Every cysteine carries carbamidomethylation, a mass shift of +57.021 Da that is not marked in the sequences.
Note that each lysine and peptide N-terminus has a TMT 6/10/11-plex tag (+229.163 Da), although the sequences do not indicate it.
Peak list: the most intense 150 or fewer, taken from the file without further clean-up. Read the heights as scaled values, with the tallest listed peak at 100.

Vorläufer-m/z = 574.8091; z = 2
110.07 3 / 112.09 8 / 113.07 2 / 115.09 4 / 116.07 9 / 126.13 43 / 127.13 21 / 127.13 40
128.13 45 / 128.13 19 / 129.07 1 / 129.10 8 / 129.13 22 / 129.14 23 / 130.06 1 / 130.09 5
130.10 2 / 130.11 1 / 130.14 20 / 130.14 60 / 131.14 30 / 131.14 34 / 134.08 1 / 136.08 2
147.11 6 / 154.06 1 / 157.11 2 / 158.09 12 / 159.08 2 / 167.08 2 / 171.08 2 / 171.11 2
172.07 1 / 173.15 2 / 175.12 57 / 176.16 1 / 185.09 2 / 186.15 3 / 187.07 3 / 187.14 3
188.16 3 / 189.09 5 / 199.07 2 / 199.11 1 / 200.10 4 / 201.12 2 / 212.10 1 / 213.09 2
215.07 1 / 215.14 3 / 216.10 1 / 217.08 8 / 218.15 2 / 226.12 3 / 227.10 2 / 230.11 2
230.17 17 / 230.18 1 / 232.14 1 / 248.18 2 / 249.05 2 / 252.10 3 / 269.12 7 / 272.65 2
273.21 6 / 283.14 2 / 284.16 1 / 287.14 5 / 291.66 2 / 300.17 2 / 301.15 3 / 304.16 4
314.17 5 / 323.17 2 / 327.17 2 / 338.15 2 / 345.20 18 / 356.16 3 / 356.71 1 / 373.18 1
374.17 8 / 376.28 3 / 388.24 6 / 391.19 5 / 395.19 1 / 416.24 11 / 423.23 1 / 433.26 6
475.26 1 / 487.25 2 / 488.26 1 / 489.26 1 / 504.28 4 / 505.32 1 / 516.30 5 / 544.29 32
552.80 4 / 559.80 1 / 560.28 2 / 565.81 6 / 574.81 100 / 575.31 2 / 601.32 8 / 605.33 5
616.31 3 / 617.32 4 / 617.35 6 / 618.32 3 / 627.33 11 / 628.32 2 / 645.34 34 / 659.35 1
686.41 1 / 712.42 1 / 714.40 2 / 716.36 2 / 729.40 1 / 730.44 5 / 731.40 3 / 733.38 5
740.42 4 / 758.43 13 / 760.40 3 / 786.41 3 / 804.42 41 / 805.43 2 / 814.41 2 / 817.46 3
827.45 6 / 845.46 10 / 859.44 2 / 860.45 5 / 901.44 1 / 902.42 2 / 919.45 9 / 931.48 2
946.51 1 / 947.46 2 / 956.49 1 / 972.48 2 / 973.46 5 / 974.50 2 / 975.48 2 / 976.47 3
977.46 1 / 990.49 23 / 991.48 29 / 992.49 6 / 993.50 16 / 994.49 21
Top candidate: DAQTLSER
Certainty: 0.99
Modifications: only the fixed ones
Calculated monoisotopic mass: 1147.6036 Da
Precursor mass error: +0.0 ppm
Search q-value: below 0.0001
Protein: Glutamate synthase [NADH] (Glts, M9NFH8)
Position in protein: 107-114
Taxon: Drosophila melanogaster
Precursor neutral mass: 1147.604 Da
Residues the ladder does not order: none
Ion assignments:
112.09: R-NH3 immonium
126.13: tag reporter
127.13: tag reporter
127.13: tag reporter
128.13: tag reporter
128.13: tag reporter
129.13: tag reporter
129.14: tag reporter
130.14: tag reporter
130.14: tag reporter
131.14: tag reporter
131.14: tag reporter
157.11: y1-H2O+
158.09: y1-NH3+
175.12: y1+
187.14: internal-TL-CO
189.09: internal-SE-CO
199.07: internal-SE-H2O
200.10: internal-AQ
201.12: internal-LS
212.10: internal-QT-H2O
215.14: internal-TL
217.08: internal-SE
230.11: internal-QT
230.17: tag ion
283.14: internal-AQT-H2O
287.14: y2-NH3+
301.15: internal-AQT
304.16: y2+
345.20: b1+
373.18: y3-H2O+
374.17: y3-NH3+
388.24: a2+
391.19: y3+
416.24: b2+
487.25: y4-NH3+
504.28: y4+
516.30: a3+
544.29: b3+
565.81: parent-H2O++
574.81: parent++
575.31: parent++ 13C
605.33: y5+
627.33: b4-H2O+
628.32: b4-NH3+
645.34: b4+
716.36: y6-NH3+
733.38: y6+
740.42: b5-H2O+
758.43: b5+
786.41: y7-H2O+
804.42: y7+
805.43: y7+ 13C
817.46: a6+
827.45: b6-H2O+
845.46: b6+
946.51: a7+
956.49: b7-H2O+
974.50: b7+

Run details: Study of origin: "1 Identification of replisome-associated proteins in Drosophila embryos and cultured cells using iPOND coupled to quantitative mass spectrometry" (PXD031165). Species sampled: Drosophila melanogaster. Sample details: extract: iPOND streptavidin pull-down of EdU-labelled nascent chromatin; multiplexed conditions: EdU pulse and thymidine chase replicates. The peptides come from proteins digested with trypsin. Ions fragmented via HCD.